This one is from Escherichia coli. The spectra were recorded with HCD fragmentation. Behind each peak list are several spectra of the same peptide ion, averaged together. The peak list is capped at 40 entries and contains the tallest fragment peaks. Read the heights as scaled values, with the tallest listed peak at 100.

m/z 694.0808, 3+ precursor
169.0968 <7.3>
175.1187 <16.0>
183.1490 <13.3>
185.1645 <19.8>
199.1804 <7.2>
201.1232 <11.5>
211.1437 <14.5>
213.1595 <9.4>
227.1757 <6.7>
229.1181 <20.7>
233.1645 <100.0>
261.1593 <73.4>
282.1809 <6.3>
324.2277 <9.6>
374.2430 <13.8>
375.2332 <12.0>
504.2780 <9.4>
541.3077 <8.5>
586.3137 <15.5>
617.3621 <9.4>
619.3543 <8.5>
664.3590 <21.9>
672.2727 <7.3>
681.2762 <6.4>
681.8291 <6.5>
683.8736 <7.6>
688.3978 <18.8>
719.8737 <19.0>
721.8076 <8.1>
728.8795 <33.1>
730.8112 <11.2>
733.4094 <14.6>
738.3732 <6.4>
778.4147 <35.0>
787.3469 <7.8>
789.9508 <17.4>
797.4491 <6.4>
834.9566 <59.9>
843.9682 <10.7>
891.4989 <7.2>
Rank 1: IKFLLVEGVHQKALESLR, very high
Mods: none | Share of listed intensity explained: 17% | Cleavages seen: 10 of 17 | Protein match: D-3-phosphoglycerate dehydrogenase (serA, P0A9T0) | Residues whose order the peaks leave open: I1-L4, G8-V9, H10-K12, S16-L17
Peaks accounted for:
169.0968 <7.3> ?
175.1187 <16.0> y1
183.1490 <13.3> ?
185.1645 <19.8> ?
199.1804 <7.2> ?
201.1232 <11.5> ?
211.1437 <14.5> ?
213.1595 <9.4> ?
227.1757 <6.7> ?
229.1181 <20.7> ?
233.1645 <100.0> ?
261.1593 <73.4> ?
282.1809 <6.3> ?
324.2277 <9.6> ?
374.2430 <13.8> ?
375.2332 <12.0> y3
504.2780 <9.4> y4
541.3077 <8.5> y9^2+
586.3137 <15.5> ?
617.3621 <9.4> y5
619.3543 <8.5> y11^2+
664.3590 <21.9> ?
672.2727 <7.3> ?
681.2762 <6.4> ?
681.8291 <6.5> ?
683.8736 <7.6> y12^2+
688.3978 <18.8> y6
719.8737 <19.0> ?
721.8076 <8.1> ?
728.8795 <33.1> ?
730.8112 <11.2> ?
733.4094 <14.6> y13^2+
738.3732 <6.4> ?
778.4147 <35.0> ?
787.3469 <7.8> ?
789.9508 <17.4> y14^2+
797.4491 <6.4> ?
834.9566 <59.9> ?
843.9682 <10.7> ?
891.4989 <7.2> ?